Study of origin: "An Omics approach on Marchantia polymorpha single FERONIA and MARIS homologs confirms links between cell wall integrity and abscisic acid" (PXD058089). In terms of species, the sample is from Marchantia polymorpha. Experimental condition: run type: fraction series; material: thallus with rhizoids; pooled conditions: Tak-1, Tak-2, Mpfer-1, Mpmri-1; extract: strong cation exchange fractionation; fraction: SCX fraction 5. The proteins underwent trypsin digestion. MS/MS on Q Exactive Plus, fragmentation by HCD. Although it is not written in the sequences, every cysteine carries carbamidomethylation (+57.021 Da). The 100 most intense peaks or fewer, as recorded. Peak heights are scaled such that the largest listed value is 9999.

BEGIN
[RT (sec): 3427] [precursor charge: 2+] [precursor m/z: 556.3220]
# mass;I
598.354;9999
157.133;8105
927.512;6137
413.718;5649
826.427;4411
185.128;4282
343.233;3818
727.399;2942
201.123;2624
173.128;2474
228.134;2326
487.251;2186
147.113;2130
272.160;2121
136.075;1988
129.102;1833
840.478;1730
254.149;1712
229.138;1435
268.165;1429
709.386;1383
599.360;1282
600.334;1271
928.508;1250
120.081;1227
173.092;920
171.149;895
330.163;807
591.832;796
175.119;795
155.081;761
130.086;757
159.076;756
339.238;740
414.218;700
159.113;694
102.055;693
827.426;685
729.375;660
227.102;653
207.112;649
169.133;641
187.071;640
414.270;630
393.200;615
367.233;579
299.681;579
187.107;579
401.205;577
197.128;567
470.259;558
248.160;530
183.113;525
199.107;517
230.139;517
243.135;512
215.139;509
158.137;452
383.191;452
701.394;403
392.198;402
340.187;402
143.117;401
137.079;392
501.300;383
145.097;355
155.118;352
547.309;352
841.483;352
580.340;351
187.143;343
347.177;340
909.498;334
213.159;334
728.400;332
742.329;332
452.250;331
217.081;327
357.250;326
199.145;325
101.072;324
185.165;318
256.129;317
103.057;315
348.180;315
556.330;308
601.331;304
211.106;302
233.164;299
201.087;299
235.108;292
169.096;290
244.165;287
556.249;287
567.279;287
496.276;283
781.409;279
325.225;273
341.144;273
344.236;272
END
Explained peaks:
* 102.055 = imm(E)
* 129.102 = y1-H2O
* 130.086 = y1-NH3
* 147.113 = y1
* 157.133 = a2
* 158.137 = a2 M+1
* 159.076 = SA internal
* 169.096 = AP internal
* 169.133 = PV-CO internal
* 173.128 = LS-CO internal
* 183.113 = LS-H2O internal
* 185.128 = b2
* 197.128 = PV internal
* 199.107 = EP-CO internal
* 201.123 = LS internal
* 215.139 = LE-CO internal
* 227.102 = EP internal
* 243.135 = LE internal
* 244.165 = a3
* 254.149 = b3-H2O
* 256.129 = PSA internal
* 268.165 = APV internal
* 272.160 = b3
* 299.681 = y6 2+
* 325.225 = y3-H2O
* 330.163 = SLE internal
* 340.187 = LEP internal
* 343.233 = y3
* 344.236 = y3 M+1
* 367.233 = b4-H2O
* 414.270 = y4
* 452.250 = PSAPV internal
* 496.276 = b5-H2O
* 501.300 = y5
* 580.340 = y6-H2O
* 598.354 = y6
* 599.360 = y6 M+1
* 709.386 = y7-H2O
* 727.399 = y7
* 728.400 = y7 M+1
* 840.478 = y8
* 841.483 = y8 M+1
* 909.498 = y9-H2O
* 927.512 = y9
* 928.508 = y9 M+1
Sequences that fit:
1) ALSLEPSAPVK	99%
Mods: none | Theoretical neutral mass: 1110.6285 Da | Intensity explained: 62% | Observed mass: 1110.629 Da | Order not shown by the fragments: A1-L2, P9-V10